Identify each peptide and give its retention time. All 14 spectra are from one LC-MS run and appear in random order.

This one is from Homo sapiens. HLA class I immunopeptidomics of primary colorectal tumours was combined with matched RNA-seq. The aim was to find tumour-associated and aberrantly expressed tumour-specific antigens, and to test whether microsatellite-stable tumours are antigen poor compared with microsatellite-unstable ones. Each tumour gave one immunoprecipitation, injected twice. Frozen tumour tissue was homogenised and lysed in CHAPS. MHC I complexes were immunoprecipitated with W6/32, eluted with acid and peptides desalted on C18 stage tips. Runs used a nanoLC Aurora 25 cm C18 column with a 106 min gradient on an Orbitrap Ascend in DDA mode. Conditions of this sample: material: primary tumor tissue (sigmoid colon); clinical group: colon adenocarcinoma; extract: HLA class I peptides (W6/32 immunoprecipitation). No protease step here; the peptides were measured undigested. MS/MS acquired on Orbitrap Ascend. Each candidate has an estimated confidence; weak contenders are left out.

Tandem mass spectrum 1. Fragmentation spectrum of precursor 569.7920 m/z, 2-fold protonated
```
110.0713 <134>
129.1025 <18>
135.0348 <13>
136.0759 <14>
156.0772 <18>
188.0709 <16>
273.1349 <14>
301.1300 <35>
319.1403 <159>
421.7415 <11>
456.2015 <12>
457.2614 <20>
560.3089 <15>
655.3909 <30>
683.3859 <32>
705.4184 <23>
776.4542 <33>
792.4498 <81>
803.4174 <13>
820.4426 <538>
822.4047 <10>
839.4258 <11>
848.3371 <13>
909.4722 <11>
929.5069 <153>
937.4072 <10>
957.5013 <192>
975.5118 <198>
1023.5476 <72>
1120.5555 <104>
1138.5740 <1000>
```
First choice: DAIRNLHHY 0.99
Assignments: 110.0713 is H immonium | 136.0759 is Y immonium | 301.1300 is y2-H2O | 319.1403 is y2 | 456.2015 is y3 | 655.3909 is a6 | 683.3859 is b6 | 792.4498 is a7 | 803.4174 is b7-NH3 | 820.4426 is b7 | 822.4047 is y6-NH3 | 839.4258 is y6 | 929.5069 is a8 | 957.5013 is b8 | 1023.5476 is y8 | 1138.5740 is p
Eluted at 32.7 min

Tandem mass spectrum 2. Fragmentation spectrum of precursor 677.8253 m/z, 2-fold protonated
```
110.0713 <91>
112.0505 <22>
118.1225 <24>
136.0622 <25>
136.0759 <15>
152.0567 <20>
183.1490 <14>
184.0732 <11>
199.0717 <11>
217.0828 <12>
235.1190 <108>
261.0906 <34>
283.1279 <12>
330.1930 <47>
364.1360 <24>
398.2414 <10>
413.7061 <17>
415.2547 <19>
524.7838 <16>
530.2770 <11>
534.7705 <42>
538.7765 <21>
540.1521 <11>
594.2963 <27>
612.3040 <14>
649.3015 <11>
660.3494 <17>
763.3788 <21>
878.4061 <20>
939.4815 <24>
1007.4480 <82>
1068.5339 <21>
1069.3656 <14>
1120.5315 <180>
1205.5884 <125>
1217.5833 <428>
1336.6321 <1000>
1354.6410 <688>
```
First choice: HPLEDRNTIEM 0.99
Assignments: 110.0713 is H immonium | 235.1190 is b2 | 261.0906 is y2-H2O | 330.1930 is b3-H2O | 538.7765 is b9²⁺ | 594.2963 is b10-H2O²⁺ | 763.3788 is y6 | 878.4061 is y7 | 1007.4480 is y8 | 1120.5315 is y9 | 1205.5884 is b10 | 1217.5833 is y10 | 1354.6410 is p
Eluted at 47.7 min

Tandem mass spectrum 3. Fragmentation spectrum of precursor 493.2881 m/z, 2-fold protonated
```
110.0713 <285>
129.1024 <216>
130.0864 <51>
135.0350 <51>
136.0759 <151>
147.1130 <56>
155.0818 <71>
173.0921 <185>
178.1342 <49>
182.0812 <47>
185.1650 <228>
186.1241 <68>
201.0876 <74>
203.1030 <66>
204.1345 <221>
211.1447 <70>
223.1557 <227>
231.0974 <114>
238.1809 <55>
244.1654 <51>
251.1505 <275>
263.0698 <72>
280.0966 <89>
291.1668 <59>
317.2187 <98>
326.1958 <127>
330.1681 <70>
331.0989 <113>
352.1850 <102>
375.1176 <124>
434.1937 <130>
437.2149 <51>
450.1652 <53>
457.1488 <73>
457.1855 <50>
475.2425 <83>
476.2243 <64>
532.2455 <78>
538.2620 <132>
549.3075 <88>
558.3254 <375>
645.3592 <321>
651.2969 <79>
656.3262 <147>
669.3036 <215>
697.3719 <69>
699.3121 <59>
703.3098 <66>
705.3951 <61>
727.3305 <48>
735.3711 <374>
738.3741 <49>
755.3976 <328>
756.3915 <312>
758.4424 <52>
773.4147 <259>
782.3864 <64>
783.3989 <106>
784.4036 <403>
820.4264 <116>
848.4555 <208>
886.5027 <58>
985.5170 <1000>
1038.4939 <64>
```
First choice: VLQSPGLSGK 0.99
Assignments: 129.1024 is y1-H2O | 130.0864 is y1-NH3 | 147.1130 is y1 | 185.1650 is a2 | 186.1241 is y2-H2O | 204.1345 is y2 | 291.1668 is y3 | 558.3254 is y6 | 645.3592 is y7 | 756.3915 is y8-NH3 | 773.4147 is y8 | 886.5027 is y9
Likely also present: HLADTMIGK, charge 2, m/z 493.26; its peaks: 251.1505 is b2 | 317.2187 is y3 | 437.2149 is b4 | 538.2620 is b5 | 549.3075 is y5 | 669.3036 is b6 | 735.3711 is y7 | 782.3864 is b7 | 848.4555 is y8
Eluted at 37.2 min

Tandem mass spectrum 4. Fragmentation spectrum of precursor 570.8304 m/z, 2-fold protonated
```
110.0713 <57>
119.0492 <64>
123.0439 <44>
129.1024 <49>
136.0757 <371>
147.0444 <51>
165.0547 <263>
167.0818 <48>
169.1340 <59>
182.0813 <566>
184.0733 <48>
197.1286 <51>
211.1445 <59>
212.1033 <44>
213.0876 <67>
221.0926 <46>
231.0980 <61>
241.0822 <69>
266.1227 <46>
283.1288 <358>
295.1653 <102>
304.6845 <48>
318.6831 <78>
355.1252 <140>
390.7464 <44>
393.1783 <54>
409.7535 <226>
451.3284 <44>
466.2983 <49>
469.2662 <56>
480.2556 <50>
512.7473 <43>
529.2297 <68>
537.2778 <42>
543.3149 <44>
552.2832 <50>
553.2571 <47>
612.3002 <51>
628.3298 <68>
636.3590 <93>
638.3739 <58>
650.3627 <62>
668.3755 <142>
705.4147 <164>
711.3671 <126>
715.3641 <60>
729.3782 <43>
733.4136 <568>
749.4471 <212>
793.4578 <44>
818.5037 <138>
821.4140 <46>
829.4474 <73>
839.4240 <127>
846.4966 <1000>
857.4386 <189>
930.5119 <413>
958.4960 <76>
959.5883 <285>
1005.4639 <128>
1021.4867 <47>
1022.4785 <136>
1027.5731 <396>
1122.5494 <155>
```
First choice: LPHRTQILY 0.99
Assignments: 110.0713 is H immonium | 136.0757 is Y immonium | 182.0813 is y1 | 211.1445 is b2 | 295.1653 is y2 | 705.4147 is a6 | 733.4136 is b6 | 793.4578 is y6 | 818.5037 is a7 | 846.4966 is b7 | 930.5119 is y7 | 959.5883 is b8 | 1027.5731 is y8
Eluted at 51.2 min

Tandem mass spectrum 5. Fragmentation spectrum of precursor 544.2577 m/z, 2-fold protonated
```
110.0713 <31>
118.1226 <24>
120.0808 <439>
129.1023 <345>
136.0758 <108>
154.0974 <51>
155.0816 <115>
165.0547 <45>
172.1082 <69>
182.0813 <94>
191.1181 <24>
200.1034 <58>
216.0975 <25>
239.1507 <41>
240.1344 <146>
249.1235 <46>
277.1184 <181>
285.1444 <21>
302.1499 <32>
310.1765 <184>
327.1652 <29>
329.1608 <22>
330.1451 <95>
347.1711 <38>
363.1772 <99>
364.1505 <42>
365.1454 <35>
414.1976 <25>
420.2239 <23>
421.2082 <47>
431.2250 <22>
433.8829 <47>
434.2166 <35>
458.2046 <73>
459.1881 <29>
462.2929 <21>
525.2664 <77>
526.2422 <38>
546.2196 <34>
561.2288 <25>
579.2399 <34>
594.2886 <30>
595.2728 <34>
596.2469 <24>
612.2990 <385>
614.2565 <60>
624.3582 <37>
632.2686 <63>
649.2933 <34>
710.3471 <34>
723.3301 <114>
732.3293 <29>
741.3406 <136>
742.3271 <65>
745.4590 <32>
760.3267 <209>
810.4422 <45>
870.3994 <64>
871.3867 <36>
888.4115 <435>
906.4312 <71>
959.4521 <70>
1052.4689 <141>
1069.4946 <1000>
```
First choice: QAFESSQKY 0.99
Assignments: 120.0808 is F immonium | 136.0758 is Y immonium | 172.1082 is a2 | 182.0813 is y1 | 200.1034 is b2 | 216.0975 is int(SQ) | 249.1235 is int(FE-CO) | 277.1184 is int(FE) | 310.1765 is y2 | 329.1608 is b3-H2O | 330.1451 is b3-NH3 | 347.1711 is b3 | 364.1505 is int(FES) | 420.2239 is y3-H2O | 421.2082 is y3-NH3 | 431.2250 is int(SSQK) | 458.2046 is b4-H2O | 459.1881 is b4-NH3 | 525.2664 is y4 | 546.2196 is b5-NH3 | 594.2886 is y5-H2O | 595.2728 is y5-NH3 | 612.2990 is y5 | 632.2686 is b6-H2O | 723.3301 is y6-H2O | 741.3406 is y6 | 760.3267 is b7-H2O | 870.3994 is y7-H2O | 871.3867 is y7-NH3 | 888.4115 is y7 | 906.4312 is b8 | 959.4521 is y8
Eluted at 35.7 min

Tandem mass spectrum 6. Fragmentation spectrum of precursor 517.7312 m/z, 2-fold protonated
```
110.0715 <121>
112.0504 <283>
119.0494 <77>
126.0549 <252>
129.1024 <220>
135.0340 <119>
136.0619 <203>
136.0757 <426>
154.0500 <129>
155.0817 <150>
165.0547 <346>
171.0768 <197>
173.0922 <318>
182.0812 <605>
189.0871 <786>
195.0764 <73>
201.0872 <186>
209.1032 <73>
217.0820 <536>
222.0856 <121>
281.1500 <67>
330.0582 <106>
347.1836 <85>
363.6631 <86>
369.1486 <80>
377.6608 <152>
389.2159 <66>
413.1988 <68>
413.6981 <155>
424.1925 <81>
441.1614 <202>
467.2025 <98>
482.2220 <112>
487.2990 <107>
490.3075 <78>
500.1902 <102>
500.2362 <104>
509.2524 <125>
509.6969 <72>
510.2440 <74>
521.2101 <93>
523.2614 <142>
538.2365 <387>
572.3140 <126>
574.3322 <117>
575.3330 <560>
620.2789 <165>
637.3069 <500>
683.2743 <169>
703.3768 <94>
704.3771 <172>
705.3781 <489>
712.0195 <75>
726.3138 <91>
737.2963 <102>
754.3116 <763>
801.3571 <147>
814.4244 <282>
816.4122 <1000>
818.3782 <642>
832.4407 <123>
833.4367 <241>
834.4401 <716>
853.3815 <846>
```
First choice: SENTNHAVY 0.98
Assignments: 110.0715 is H immonium | 136.0757 is Y immonium | 182.0812 is y1 | 189.0871 is a2 | 217.0820 is b2 | 281.1500 is y2 | 369.1486 is b7-NH3²⁺ | 377.6608 is b7²⁺ | 424.1925 is int(TNHA) | 467.2025 is int(NTNH) | 683.2743 is b6 | 726.3138 is a7 | 754.3116 is b7 | 801.3571 is y7-NH3 | 818.3782 is y7 | 853.3815 is b8
Eluted at 23.3 min

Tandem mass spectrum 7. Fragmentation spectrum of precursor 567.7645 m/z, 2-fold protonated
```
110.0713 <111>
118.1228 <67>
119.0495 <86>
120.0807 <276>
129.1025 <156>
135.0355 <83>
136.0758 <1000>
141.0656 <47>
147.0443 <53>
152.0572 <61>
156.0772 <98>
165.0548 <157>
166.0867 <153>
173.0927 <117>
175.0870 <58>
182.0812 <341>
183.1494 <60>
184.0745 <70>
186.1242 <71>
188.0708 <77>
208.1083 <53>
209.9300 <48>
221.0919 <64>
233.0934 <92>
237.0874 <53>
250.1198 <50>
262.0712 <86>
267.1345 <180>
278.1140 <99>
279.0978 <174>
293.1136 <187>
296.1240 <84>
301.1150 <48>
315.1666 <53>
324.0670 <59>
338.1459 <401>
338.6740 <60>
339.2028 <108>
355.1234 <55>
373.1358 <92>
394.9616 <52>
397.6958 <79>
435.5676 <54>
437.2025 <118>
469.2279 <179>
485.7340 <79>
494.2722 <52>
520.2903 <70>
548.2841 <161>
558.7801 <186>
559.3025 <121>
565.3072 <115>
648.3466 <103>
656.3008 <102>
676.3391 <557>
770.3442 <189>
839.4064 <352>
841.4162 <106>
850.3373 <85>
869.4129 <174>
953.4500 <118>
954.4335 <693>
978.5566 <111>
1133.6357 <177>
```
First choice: AEHPLQYNY 0.99
Assignments: 110.0713 is H immonium | 136.0758 is Y immonium | 173.0927 is a2 | 182.0812 is y1 | 278.1140 is y2-H2O | 279.0978 is y2-NH3 | 296.1240 is y2 | 338.1459 is b3 | 338.6740 is b6²⁺ | 339.2028 is int(PLQ) | 520.2903 is a5 | 548.2841 is b5 | 648.3466 is a6 | 676.3391 is b6 | 839.4064 is b7 | 953.4500 is b8
Eluted at 50.9 min

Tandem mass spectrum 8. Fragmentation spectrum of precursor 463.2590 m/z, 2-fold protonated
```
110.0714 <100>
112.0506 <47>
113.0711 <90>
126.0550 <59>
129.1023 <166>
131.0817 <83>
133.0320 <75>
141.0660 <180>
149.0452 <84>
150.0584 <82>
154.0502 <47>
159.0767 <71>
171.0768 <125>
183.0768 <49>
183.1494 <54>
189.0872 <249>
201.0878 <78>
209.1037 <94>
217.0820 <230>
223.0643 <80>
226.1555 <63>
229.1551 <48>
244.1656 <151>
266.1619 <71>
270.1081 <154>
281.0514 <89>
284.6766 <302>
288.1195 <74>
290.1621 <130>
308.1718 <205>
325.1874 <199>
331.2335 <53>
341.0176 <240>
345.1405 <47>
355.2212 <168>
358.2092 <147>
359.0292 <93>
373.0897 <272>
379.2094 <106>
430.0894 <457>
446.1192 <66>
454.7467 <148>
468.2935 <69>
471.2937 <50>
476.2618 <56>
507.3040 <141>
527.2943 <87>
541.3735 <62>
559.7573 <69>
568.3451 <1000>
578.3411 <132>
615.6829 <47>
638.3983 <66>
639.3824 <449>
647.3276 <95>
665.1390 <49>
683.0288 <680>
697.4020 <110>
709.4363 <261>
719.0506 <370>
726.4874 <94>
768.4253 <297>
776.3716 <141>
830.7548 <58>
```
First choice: SEAGIHKAL 0.99
Assignments: 110.0714 is H immonium | 189.0872 is a2 | 217.0820 is b2 | 270.1081 is b3-H2O | 288.1195 is b3 | 331.2335 is y3 | 345.1405 is b4 | 355.2212 is y7²⁺ | 454.7467 is p-NH3²⁺ | 468.2935 is y4 | 638.3983 is y6 | 709.4363 is y7
Eluted at 24.6 min

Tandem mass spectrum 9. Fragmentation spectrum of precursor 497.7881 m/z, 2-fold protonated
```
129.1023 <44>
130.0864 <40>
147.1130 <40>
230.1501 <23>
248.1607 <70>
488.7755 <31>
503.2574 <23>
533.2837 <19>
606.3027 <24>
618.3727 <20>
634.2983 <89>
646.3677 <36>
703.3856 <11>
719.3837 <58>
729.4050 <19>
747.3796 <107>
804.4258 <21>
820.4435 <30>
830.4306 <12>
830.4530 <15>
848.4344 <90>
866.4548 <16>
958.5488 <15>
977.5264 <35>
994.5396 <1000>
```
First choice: RVYGGLTTK 0.99
Assignments: 129.1023 is y1-H2O | 130.0864 is y1-NH3 | 147.1130 is y1 | 230.1501 is y2-H2O | 248.1607 is y2 | 488.7755 is p-H2O²⁺ | 533.2837 is b5 | 618.3727 is a6 | 646.3677 is b6 | 729.4050 is b7-H2O | 820.4435 is y8-H2O | 830.4530 is b8-H2O
Eluted at 27.7 min

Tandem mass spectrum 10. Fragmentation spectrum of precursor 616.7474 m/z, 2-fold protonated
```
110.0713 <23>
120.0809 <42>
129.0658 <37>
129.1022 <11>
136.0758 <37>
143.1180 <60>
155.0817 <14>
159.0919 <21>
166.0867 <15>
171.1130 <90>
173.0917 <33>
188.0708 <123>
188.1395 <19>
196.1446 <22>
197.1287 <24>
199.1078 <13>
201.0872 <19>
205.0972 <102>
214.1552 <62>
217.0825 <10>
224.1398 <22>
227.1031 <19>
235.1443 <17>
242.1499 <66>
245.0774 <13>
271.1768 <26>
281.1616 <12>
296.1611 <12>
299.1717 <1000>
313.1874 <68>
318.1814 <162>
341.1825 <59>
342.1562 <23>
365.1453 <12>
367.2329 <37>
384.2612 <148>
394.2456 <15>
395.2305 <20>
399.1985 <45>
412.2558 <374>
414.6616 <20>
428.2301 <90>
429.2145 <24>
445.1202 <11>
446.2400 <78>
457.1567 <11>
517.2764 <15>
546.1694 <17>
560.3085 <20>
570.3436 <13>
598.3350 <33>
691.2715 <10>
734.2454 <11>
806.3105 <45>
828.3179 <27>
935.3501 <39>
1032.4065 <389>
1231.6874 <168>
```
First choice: AEPEDDSFHW 0.99
Assignments: 110.0713 is H immonium | 120.0809 is F immonium | 159.0919 is W immonium | 173.0917 is a2 | 201.0872 is b2 | 205.0972 is y1 | 342.1562 is y2 | 806.3105 is y6 | 935.3501 is y7 | 1032.4065 is y8
Eluted at 78.4 min

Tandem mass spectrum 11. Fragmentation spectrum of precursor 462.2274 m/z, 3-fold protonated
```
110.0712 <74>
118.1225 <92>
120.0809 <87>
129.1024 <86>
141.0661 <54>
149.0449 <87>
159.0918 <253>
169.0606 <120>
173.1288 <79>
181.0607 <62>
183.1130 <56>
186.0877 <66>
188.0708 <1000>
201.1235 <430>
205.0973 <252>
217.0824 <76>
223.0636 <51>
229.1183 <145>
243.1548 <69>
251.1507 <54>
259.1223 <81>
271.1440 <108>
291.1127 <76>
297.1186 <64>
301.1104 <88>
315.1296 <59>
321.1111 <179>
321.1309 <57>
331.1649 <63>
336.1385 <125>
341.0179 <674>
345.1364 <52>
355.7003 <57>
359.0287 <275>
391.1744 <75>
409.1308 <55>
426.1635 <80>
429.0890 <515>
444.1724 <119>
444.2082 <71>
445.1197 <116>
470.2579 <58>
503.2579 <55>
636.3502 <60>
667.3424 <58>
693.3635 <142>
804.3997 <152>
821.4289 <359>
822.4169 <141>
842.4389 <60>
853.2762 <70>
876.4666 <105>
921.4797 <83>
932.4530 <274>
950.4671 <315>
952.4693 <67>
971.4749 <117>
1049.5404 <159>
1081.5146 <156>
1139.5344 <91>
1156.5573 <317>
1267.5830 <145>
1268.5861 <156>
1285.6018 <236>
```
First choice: VEGQEKLHQMW 0.99
Assignments: 110.0712 is H immonium | 159.0918 is W immonium | 201.1235 is a2 | 205.0973 is y1 | 229.1183 is b2 | 297.1186 is int(EGQ-H2O) | 315.1296 is int(EGQ) | 336.1385 is y2 | 444.1724 is int(EGQE) | 842.4389 is y6 | 921.4797 is b8 | 971.4749 is y7 | 1049.5404 is b9 | 1139.5344 is y9-NH3 | 1156.5573 is y9 | 1267.5830 is y10-H2O | 1268.5861 is y10-H2O isotope | 1285.6018 is y10
Eluted at 59.4 min

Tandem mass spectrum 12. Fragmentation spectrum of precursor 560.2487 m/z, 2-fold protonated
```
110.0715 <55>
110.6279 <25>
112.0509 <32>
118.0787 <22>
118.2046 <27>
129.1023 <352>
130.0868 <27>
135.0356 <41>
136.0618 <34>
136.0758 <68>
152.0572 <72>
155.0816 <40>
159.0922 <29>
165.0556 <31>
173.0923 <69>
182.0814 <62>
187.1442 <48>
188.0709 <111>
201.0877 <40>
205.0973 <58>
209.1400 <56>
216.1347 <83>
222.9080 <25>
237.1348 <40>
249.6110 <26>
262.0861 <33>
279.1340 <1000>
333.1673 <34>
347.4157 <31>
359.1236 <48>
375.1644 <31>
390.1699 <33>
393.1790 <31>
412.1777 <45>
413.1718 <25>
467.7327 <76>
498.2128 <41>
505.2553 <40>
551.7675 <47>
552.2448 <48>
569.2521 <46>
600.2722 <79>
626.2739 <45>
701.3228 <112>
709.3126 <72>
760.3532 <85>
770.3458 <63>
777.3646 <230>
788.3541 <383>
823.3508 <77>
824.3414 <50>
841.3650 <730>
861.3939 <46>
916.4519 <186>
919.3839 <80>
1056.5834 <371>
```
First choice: HVNM(+15.99)AGTNPY 0.99
Assignments: 110.0715 is H immonium | 136.0758 is Y immonium | 182.0814 is y1 | 209.1400 is a2 | 237.1348 is b2 | 262.0861 is int(NM(+15.99)) | 279.1340 is y2 | 333.1673 is b3-H2O | 375.1644 is y3-H2O | 393.1790 is y3 | 412.1777 is b8-H2O²⁺ | 498.2128 is b4 | 505.2553 is b5-CH4SO | 569.2521 is b5 | 626.2739 is b6 | 709.3126 is b7-H2O | 777.3646 is b8-CH4SO | 823.3508 is b8-H2O | 824.3414 is b8-NH3 | 841.3650 is b8
Eluted at 24.0 min

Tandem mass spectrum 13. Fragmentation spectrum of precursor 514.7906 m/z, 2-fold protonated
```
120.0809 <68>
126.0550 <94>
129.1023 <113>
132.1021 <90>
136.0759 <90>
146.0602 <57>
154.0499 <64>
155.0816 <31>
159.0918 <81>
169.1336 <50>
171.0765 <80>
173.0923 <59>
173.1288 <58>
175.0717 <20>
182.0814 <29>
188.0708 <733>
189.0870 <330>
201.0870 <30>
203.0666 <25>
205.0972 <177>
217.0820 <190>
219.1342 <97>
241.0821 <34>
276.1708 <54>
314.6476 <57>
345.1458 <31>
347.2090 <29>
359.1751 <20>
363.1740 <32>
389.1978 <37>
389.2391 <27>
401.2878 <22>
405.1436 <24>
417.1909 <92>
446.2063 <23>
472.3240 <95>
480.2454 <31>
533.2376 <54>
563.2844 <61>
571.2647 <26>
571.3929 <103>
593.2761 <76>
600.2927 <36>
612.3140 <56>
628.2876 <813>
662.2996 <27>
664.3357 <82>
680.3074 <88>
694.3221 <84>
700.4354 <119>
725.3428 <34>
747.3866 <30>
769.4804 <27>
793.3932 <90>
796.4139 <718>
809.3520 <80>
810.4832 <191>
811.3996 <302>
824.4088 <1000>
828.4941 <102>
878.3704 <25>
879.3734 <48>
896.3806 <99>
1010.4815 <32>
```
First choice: AEQEVARLL 0.99
Assignments: 132.1021 is y1 | 173.0923 is a2 | 201.0870 is b2 | 401.2878 is y3 | 472.3240 is y4 | 571.3929 is y5 | 628.2876 is b6 | 700.4354 is y6 | 810.4832 is y7-H2O | 828.4941 is y7
Likely also present: SEFKAMDSI, charge 2, m/z 514.24; its peaks: 217.0820 is b2 | 219.1342 is y2 | 563.2844 is b5 | 664.3357 is y6 | 694.3221 is b6 | 809.3520 is b7 | 811.3996 is y7 | 896.3806 is b8
Eluted at 67.6 min

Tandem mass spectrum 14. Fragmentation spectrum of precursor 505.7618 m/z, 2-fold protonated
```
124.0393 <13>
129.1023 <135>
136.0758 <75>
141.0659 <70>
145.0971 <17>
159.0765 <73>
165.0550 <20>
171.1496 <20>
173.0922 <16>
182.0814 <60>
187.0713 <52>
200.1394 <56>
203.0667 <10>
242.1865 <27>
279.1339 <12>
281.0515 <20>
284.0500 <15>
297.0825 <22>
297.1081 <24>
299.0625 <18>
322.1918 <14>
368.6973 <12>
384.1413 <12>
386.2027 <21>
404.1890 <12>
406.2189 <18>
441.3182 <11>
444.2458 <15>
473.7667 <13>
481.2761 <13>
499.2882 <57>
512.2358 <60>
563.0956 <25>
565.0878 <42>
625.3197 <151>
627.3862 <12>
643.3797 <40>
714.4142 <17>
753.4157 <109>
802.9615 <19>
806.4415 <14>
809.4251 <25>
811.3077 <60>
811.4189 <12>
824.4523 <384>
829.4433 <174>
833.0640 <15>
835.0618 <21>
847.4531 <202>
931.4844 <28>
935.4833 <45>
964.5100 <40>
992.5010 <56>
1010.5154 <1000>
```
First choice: GEAKIKSDY 0.99
Assignments: 136.0758 is Y immonium | 159.0765 is a2 | 182.0814 is y1 | 187.0713 is b2 | 297.1081 is y2 | 368.6973 is y6-NH3²⁺ | 384.1413 is y3 | 386.2027 is b4 | 406.2189 is b8-H2O²⁺ | 441.3182 is int(AKIK) | 444.2458 is int(IKSD) | 481.2761 is b5-H2O | 499.2882 is b5 | 512.2358 is y4 | 625.3197 is y5 | 627.3862 is b6 | 714.4142 is b7 | 753.4157 is y6 | 806.4415 is y7-H2O | 824.4523 is y7 | 829.4433 is b8 | 935.4833 is y8-H2O | 1010.5154 is p
Eluted at 21.4 min